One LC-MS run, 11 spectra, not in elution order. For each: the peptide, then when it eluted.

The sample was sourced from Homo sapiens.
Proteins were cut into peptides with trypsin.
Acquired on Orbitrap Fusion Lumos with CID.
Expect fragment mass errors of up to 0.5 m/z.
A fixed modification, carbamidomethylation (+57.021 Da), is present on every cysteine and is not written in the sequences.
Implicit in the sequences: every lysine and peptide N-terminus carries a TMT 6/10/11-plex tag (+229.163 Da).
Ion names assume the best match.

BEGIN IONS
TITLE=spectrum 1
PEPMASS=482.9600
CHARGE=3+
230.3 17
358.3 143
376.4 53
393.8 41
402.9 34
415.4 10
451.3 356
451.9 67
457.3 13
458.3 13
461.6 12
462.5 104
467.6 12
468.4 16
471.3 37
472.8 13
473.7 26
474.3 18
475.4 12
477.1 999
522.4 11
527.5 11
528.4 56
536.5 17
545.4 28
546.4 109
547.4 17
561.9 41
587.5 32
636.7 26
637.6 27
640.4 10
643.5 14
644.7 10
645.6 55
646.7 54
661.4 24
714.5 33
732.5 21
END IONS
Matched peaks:
358.3 → a1 or y1-H2O
376.4 → y1
393.8 → b5++
451.3 → b6++
477.1 → p-H2O+++
528.4 → y3-H2O
546.4 → y3
547.4 → y3 M+1
661.4 → y4
Peptide: RISAEDGLK
Estimated confidence: 95%
RT (min): 57.8

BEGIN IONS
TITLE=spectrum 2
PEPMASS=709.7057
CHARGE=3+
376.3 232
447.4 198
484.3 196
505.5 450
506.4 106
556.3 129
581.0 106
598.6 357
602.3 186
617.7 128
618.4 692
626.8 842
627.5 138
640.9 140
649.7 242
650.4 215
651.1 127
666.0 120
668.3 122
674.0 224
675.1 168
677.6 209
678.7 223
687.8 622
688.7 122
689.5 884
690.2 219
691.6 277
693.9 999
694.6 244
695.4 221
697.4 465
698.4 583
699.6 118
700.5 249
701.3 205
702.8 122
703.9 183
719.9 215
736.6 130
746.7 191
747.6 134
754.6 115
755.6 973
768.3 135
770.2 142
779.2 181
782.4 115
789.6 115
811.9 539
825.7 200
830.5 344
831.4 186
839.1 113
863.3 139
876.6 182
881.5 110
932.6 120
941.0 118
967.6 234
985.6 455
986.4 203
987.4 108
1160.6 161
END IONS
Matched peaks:
376.3 → y1
484.3 → b6++
505.5 → y2
506.4 → y2 M+1
581.0 → y9++
598.6 → b9++
602.3 → b3
618.4 → y3
626.8 → b10++
649.7 → y10++
689.5 → y4
703.9 → p-H2O+++
719.9 → b11++
755.6 → b12++
811.9 → b13++
830.5 → b5
831.4 → b5 M+1
876.6 → b14++
932.6 → y6
967.6 → b6
1160.6 → y9
Peptide: GWEVEHGGNGWAIEK
Estimated confidence: 99%
RT (min): 108.0

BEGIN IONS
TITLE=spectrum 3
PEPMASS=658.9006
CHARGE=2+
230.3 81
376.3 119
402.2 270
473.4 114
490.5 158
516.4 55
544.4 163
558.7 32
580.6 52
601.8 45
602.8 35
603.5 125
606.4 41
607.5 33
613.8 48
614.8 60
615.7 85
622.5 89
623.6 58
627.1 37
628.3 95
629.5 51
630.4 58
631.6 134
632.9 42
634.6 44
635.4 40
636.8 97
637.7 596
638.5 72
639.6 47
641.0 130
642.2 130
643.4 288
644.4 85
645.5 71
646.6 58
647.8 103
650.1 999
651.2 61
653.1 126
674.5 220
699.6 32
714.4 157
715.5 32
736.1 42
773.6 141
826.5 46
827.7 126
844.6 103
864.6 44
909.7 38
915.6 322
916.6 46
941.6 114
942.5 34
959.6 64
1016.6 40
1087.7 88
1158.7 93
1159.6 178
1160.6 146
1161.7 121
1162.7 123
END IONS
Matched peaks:
376.3 → y1
402.2 → b2
473.4 → b3 or y2-NH3
490.5 → y2
544.4 → b4
603.5 → y3
643.4 → b5
644.4 → b5 M+1
650.1 → p-H2O++
674.5 → y4
714.4 → b6
715.5 → b6 M+1
773.6 → y5
826.5 → y6-H2O
827.7 → b7 or y6-NH3
844.6 → y6
915.6 → y7
916.6 → y7 M+1
941.6 → b8
942.5 → b8 M+1
Peptide: GDAAVALNK
Estimated confidence: 99%
RT (min): 66.8

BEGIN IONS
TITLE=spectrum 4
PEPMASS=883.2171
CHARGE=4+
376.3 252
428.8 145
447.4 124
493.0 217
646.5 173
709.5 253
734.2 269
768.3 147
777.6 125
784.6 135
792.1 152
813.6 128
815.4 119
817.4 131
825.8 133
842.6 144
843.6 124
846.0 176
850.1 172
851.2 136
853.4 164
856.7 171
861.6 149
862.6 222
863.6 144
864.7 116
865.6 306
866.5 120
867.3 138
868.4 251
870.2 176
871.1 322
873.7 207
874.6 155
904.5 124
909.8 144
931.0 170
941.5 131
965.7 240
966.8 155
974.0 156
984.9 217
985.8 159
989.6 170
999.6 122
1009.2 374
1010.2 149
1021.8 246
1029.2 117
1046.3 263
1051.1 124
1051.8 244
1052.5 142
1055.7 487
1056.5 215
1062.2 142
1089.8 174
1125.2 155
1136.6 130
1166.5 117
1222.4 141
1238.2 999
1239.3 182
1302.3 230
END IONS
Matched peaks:
376.3 → y1
447.4 → y2
646.5 → y4
709.5 → b5
777.6 → y5
792.1 → y14++
856.7 → b6
873.7 → y15++
965.7 → y7
966.8 → y7 M+1
984.9 → b8
985.8 → b8 M+1
989.6 → y17++
1046.3 → y18++
1052.5 → y8
1055.7 → b9
1056.5 → b9 M+1
1089.8 → b18++
1166.5 → y10
1238.2 → y21++
1302.3 → y23++
Peptide: VPLIGFAGAPWTLMTYMVEGGGSSTMAQAK
Estimated confidence: 90%
RT (min): 163.6

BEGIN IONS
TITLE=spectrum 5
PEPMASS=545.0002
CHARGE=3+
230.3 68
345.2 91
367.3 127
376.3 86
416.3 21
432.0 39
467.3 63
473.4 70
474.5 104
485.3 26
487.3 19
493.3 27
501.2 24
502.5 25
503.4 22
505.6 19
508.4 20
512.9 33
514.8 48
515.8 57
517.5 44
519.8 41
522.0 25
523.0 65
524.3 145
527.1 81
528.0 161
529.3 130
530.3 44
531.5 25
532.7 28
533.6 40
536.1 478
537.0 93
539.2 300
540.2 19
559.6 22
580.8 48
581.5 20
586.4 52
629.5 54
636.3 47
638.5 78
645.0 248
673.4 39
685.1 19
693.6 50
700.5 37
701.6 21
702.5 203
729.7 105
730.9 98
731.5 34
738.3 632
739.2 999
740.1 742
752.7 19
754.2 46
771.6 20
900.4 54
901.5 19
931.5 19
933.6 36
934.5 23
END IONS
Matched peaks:
345.2 → b1
367.3 → y2++
376.3 → y1
473.4 → b2
524.3 → y5++
539.2 → p-H2O+++
586.4 → b3
629.5 → b7++
645.0 → y7++
700.5 → b4
701.6 → b4 M+1
771.6 → b5
900.4 → b6
901.5 → b6 M+1
933.6 → y4
934.5 → y4 M+1
Peptide: DQINAEKK
Estimated confidence: 99%
RT (min): 47.2

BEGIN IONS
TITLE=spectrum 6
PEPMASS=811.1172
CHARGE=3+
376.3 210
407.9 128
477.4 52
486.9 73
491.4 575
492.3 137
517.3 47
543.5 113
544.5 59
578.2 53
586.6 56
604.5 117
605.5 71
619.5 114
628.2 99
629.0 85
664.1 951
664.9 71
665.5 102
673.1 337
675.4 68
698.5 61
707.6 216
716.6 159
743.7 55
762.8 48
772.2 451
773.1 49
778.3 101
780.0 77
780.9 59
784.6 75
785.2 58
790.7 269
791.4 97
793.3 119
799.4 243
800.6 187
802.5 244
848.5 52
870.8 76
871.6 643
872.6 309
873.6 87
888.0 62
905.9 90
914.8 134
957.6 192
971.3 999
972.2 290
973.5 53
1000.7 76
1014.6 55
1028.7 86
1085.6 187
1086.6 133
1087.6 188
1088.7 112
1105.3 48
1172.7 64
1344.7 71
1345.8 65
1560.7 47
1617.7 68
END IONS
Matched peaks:
376.3 → y1
407.9 → y5++
491.4 → y2
492.3 → y2 M+1
517.3 → a3
543.5 → b8++
604.5 → y3
664.1 → b11-H2O++
673.1 → b11++
707.6 → b12-H2O++
716.6 → b12++
772.2 → b13-H2O++
780.0 → y13++
871.6 → y6
872.6 → y6 M+1
888.0 → y15++
914.8 → b16++
971.3 → b17++
1000.7 → y7
1028.7 → b18++
1085.6 → b8
1086.6 → b8 M+1
1087.6 → y8
1088.7 → y8 M+1
1172.7 → b9
1344.7 → b11
1345.8 → b11 M+1
1560.7 → b13
1617.7 → b14
Peptide: EEGLSQVLSTASEGPLIDK
Estimated confidence: 99%
RT (min): 131.5

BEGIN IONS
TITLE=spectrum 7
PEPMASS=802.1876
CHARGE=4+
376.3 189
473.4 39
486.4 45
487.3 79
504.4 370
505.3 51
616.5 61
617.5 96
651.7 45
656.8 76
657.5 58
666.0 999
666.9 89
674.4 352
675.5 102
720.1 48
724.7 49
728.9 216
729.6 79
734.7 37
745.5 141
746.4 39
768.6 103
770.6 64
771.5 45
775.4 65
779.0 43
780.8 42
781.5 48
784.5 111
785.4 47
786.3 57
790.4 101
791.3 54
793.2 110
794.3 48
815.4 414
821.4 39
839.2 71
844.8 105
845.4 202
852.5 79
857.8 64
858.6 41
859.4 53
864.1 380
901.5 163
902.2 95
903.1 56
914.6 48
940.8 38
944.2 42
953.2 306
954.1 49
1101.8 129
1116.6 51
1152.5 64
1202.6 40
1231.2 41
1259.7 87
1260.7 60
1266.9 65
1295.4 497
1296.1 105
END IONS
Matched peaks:
376.3 → y1
487.3 → y2-NH3
504.4 → y2
505.3 → y2 M+1
616.5 → b9++
617.5 → y3
666.0 → b10++
674.4 → y4
675.5 → y4 M+1
745.5 → y5
746.4 → y5 M+1
953.2 → b16++
1101.8 → b19++
1116.6 → a8
1231.2 → b22++
1266.9 → b23++
1295.4 → b24++
Peptide: RQDDLISSSVPSTTSTPTVTSAAGLQK
Estimated confidence: 99%
RT (min): 103.6

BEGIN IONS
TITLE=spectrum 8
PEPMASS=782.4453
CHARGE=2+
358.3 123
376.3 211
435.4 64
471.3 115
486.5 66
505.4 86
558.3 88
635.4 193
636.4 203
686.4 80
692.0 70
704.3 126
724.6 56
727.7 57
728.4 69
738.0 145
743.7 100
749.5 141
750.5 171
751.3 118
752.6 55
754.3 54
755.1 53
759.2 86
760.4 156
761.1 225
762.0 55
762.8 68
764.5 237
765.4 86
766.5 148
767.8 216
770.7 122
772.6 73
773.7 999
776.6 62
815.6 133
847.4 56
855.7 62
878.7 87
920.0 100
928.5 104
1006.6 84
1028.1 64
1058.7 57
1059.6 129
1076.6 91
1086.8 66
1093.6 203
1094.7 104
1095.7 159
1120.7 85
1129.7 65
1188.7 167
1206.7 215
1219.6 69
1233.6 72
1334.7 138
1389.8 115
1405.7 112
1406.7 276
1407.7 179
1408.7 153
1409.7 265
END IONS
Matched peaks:
358.3 → b1 or y1-H2O
376.3 → y1
471.3 → b2
505.4 → y2
558.3 → b3
636.4 → y3
686.4 → b4
749.5 → y4
773.7 → p-H2O++
815.6 → b5
878.7 → y5
928.5 → b6
1006.6 → y6
1059.6 → b7
1093.6 → y7
1094.7 → y7 M+1
1188.7 → b8
1206.7 → y8
Peptide: QLSQELMEK
Estimated confidence: 99%
RT (min): 98.8

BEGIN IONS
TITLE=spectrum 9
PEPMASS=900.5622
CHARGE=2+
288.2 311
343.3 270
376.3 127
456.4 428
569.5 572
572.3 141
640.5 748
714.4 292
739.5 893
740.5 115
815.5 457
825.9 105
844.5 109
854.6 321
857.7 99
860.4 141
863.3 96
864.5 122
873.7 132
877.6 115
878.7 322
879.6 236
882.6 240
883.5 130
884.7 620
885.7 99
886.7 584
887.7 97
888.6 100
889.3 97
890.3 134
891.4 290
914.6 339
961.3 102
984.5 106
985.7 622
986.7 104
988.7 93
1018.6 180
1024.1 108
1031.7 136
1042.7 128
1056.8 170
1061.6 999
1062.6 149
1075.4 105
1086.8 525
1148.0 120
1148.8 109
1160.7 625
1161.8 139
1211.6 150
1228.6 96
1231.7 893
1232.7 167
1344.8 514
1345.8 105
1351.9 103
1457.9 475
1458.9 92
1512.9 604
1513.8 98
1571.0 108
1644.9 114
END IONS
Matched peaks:
288.2 → y2
343.3 → b1
456.4 → b2
569.5 → b3
640.5 → b4
714.4 → y6
739.5 → b5
740.5 → b5 M+1
815.5 → y7
886.7 → b6
887.7 → b6 M+1
914.6 → y8
985.7 → b7
986.7 → b7 M+1
1061.6 → y9
1062.6 → y9 M+1
1086.8 → b8
1160.7 → y10
1161.8 → y10 M+1
1231.7 → y11
1232.7 → y11 M+1
1344.8 → y12
1345.8 → y12 M+1
1457.9 → y13
1458.9 → y13 M+1
1512.9 → b12
1513.8 → b12 M+1
Peptide: LLLAVFVTPLTDLR
Estimated confidence: 99%
RT (min): 160.8

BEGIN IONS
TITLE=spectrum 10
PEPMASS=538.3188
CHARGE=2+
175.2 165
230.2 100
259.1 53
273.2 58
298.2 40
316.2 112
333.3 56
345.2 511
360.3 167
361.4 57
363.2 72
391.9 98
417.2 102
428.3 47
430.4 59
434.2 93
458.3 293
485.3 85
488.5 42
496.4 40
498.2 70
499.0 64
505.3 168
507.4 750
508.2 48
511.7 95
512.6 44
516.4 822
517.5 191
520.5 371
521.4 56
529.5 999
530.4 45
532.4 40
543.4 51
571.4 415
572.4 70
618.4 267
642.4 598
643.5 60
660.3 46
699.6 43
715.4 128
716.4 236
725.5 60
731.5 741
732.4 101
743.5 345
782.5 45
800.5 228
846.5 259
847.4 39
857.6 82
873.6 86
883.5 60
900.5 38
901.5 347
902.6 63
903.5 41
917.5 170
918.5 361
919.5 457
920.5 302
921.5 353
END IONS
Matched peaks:
175.2 → y1
259.1 → y2-NH3
316.2 → y3-NH3
333.3 → y3
345.2 → b1
417.2 → y4-NH3
430.4 → a2
434.2 → y4
458.3 → b2
505.3 → y5
529.5 → p-H2O++
543.4 → a3
571.4 → b3
572.4 → b3 M+1
618.4 → y6
642.4 → b4
643.5 → b4 M+1
725.5 → b5-H2O
731.5 → y7
732.4 → y7 M+1
743.5 → b5
782.5 → b6-H2O
800.5 → b6
873.6 → a7
883.5 → b7-H2O
901.5 → b7
902.6 → b7 M+1
Peptide: DLLATGTR
Estimated confidence: 99%
RT (min): 57.6

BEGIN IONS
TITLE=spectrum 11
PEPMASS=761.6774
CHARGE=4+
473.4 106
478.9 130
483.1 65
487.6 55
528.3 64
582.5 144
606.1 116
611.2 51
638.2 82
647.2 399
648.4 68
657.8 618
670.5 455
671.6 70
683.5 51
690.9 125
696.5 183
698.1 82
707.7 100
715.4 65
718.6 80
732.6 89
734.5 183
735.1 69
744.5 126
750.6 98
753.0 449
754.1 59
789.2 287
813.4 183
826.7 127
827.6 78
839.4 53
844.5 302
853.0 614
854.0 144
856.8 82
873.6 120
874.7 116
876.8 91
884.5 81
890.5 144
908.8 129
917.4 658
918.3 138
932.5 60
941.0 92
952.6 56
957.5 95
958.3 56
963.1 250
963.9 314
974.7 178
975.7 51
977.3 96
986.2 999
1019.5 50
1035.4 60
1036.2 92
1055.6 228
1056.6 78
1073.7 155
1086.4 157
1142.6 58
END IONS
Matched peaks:
582.5 → y6++
606.1 → b9++
647.2 → y7++ or b4
657.8 → y13+++
670.5 → b10++
696.5 → y8++
734.5 → b11++
789.2 → y10++
853.0 → y11++
873.6 → b6
876.8 → b14++
890.5 → b20+++
917.4 → y12++
941.0 → b15++
957.5 → b7-NH3
958.3 → b7-NH3 M+1
963.9 → y4
974.7 → b7
975.7 → b7 M+1
986.2 → y13++
1055.6 → b8-H2O
1073.7 → b8
1086.4 → y15++
Peptide: SSENILTVHEQANVESLKETK
Estimated confidence: 99%
RT (min): 104.8